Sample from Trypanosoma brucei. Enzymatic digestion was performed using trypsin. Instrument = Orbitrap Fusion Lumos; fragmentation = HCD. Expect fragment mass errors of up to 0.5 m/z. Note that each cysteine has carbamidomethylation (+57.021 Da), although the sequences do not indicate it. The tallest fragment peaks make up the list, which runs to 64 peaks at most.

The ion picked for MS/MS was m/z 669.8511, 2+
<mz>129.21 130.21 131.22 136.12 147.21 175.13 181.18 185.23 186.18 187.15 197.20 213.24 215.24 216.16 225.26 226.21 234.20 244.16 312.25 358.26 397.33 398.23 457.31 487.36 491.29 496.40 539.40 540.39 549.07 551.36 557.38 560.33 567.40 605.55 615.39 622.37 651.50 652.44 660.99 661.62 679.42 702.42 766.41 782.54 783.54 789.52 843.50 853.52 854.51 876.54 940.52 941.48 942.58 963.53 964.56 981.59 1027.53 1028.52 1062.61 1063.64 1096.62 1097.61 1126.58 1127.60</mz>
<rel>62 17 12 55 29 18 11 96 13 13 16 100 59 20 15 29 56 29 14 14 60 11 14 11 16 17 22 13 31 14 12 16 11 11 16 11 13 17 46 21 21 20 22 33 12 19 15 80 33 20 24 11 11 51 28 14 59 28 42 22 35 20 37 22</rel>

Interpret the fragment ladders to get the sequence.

The 2+ precursor ion, m/z 669.8511, has neutral mass 1337.688 Da.

y-ion series, C-terminus onward, starting at 19.018 (water plus a proton):
y1 147.21: +128.19 = K/Q
y2 234.20: +86.99 = S
y3 397.33: +163.13 = Y
y4 496.40: +99.07 = V
y5 567.40: +71.00 = A
y7 782.54: +215.14 = possibly K/Q + S, or N + T (order not shown)
y8 853.52: +70.98 = A
y9 981.59: +128.07 = K/Q
y10 1096.62: +115.03 = D
The gap from the last y ion to the whole peptide (MH+) is 242.07, which corresponds to possibly E + L/I, or K/Q + N (order not shown)

b ladder (N-terminus first), start = proton (1.007):
b ion 358.26: +357.25 = a stretch of undetermined residues
b ion 557.38: +199.12 = possibly A + K/Q (order not shown)
b ion 843.50: +286.12 = a stretch of undetermined residues

What the steps support is (242.07 Da)D(K/Q)A(215.14 Da)AVYS(K/Q); they leave the rest open.

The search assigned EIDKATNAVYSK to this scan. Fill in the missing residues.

EI accounts for the 242.07 gap (calc. 242.127).
TN accounts for the 215.14 gap (calc. 215.091).
Calculated mass 1337.683 Da; observed 1337.688 Da.

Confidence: firm, 99%
Ion assignments:
147.21  y1
234.20  y2
397.33  y3
496.40  y4
567.40  y5
782.54  y7
853.52  y8
981.59  y9
1096.62  y10
549.07  y10++
605.55  y11++
358.26  b3
557.38  b5
843.50  b8
129.21  y1-H2O
225.26  b2-H2O
539.40  b5-H2O
215.24  a2
660.99  p-H2O++
136.12  immonium Y
398.23  y3 isotope
783.54  y7 isotope
854.51  y8 isotope
1097.61  y10 isotope